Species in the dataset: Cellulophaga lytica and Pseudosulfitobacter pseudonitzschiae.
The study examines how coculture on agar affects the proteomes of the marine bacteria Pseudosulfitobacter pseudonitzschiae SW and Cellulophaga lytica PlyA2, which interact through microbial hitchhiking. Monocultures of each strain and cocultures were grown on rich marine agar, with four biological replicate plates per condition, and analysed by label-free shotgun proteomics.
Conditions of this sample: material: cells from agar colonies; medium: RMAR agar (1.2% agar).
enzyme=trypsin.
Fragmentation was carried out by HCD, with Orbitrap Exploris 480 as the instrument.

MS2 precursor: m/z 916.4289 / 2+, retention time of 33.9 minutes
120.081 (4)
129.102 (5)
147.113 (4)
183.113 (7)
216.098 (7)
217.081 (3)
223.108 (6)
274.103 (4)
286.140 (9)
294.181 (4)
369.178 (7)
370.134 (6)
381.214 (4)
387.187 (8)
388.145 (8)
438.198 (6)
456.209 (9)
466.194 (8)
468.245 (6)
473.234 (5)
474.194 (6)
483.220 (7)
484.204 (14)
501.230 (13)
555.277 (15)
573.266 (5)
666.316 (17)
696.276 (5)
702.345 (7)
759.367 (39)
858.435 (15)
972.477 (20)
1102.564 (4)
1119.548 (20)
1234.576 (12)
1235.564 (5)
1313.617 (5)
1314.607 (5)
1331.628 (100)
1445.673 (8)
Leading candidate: IGDTNPDFNVGFSSSFK, 99%
Calculated monoisotopic mass: 1830.8424 Da; Precursor mass error: +0.4 ppm; Matched intensity: 86%; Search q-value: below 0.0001; Taxon: Cellulophaga lytica; Residues the ladder does not order: I1-D3
Explained peaks: 120.081 [immonium F], 129.102 [y_1-H2O], 147.113 [y_1], 216.098 [int TN], 217.081 [int DT], 274.103 [int GDT], 286.140 [b_3], 294.181 [y_2], 369.178 [b_4-H2O], 381.214 [y_3], 387.187 [b_4], 388.145 [int GDTN], 468.245 [y_4], 473.234 [a_5], 483.220 [b_5-H2O], 484.204 [b_5-NH3], 501.230 [b_5], 555.277 [y_5], 573.266 [int PDFNV], 666.316 [y_12^2+], 702.345 [y_6], 759.367 [y_7], 858.435 [y_8], 972.477 [y_9], 1119.548 [y_10], 1234.576 [y_11], 1313.617 [y_12-H2O], 1314.607 [y_12-NH3], 1331.628 [y_12], 1445.673 [y_13]